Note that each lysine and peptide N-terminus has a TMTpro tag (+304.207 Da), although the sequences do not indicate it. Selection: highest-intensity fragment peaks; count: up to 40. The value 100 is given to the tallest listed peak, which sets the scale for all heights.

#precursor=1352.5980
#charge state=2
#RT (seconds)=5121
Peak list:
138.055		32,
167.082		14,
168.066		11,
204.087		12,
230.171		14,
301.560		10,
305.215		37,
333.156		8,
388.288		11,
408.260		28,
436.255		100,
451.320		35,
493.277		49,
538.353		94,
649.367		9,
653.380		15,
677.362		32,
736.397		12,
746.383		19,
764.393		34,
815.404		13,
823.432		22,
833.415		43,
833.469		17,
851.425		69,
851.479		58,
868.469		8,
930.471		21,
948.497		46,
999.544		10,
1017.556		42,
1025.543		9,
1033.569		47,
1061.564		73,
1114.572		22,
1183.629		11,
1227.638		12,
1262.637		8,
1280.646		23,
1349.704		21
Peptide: MGPSSSPIPS(ph)PS(ph)PS(ph)PTDSK
Conf.: confident, 98%
Close rivals: n/a
Elemental formula: C94[13C]14H179N22[15N]4O45P3S
Precursor error: +0.5 ppm
Bonds covered: 10 of 18
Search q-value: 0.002
Source protein: Protein kinase C gamma type (Prkcg, P63318)
Position in protein: 317-335
Organism: Mus musculus
Stretches of unproven order: P3-S4, P7-I8, P9-S14, P15-T16
Explained peaks: y1+ = 451.320; y2+ = 538.353; y3+ = 653.380; y5+ = 851.479; b1+ = 436.255; b2+ = 493.277; b4+ = 677.362; b5+ = 764.393; b6+ = 851.425; b8+ = 1061.564; y5-H2O+ = 833.469; y7-H3PO4+ = 1017.556; b5-H2O+ = 746.383; b6-H2O+ = 833.415; b7-H2O+ = 930.471; b10-H3PO4+ = 1227.638; a1+ = 408.260; a4+ = 649.367; a5+ = 736.397; a6+ = 823.432; a8+ = 1033.569; cleaved tag = 305.215

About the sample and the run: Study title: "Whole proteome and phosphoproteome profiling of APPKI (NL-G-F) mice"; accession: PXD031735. The sample was taken from Mus musculus. Recorded for this sample: material: brain. Digest: trypsin. Fragmentation by HCD; spectra measured on Q Exactive HF.